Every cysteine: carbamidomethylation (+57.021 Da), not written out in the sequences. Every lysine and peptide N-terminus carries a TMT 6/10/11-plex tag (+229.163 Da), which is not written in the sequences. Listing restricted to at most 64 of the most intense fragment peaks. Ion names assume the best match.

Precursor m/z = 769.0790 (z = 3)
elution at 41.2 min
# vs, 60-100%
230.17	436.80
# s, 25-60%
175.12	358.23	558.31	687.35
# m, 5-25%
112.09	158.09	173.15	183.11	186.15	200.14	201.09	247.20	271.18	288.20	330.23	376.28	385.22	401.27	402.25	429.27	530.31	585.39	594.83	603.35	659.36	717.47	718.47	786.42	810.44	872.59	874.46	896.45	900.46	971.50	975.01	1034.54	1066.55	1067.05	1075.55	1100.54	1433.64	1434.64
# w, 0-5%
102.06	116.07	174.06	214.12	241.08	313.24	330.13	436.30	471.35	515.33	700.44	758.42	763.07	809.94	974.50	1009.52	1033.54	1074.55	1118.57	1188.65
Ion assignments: 175.12 (y1+ +R); 288.20 (y2+ +L); 402.25 (y3+ +N); 515.33 (y4+ +L); 872.59 (y5+ +K); 436.80 (y5++); 603.35 (y7++ +W[Dioxidation]D); 809.94 (y11++); 874.46 (y12++ +E); 974.50 (y14++ +AE); 358.23 (b1+ +Q); 429.27 (b2+ +A); 558.31 (b3+ +E); 687.35 (b4+ +E); 786.42 (b5+ +V); 900.46 (b6+ +N); 971.50 (b7+ +A); 1100.54 (b8+ +E); 1433.64 (b10+ +W[Dioxidation]D); 1009.52 (b13++ +KLN); 158.09 (y1-NH3+); 271.18 (y2-NH3+); 385.22 (y3-NH3+); 1188.65 (y7-NH3+); 594.83 (y7-NH3++); 659.36 (y8-NH3++); 330.23 (a1+); 401.27 (a2+); 530.31 (a3+); 758.42 (a5+); 763.07 (precursor-H2O+++); 201.09 (internal AE); 214.12 (internal VN); 330.13 (internal AEE); 471.35 (internal KL); 585.39 (internal KLN); 102.06 (Imm-E); 112.09 (Imm-R-NH3); 230.17 (whole tag); 810.44 (y11++ M+1); 975.01 (y14++ M+1); 1434.64 (b10+ M+1)
Putative peptide: QAEEVNAEW[Dioxidation]DKLNLR
Probability: 0.90
Chemical formula: C94[13C]8H163N25[15N]2O33
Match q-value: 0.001

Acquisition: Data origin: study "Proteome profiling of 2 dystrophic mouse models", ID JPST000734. The sample analysed here came from Mus musculus. Sample details: strain: C57BL/6 background; material: tibialis anterior muscle; health: mixed: healthy and Duchenne muscular dystrophy models; time: 80 weeks of age; multiplexed genotypes: wild type, mdx, mdx52 (3 mice each); fraction: IEF fraction 45. Proteins were cut into peptides with trypsin. Acquired on Q Exactive with HCD.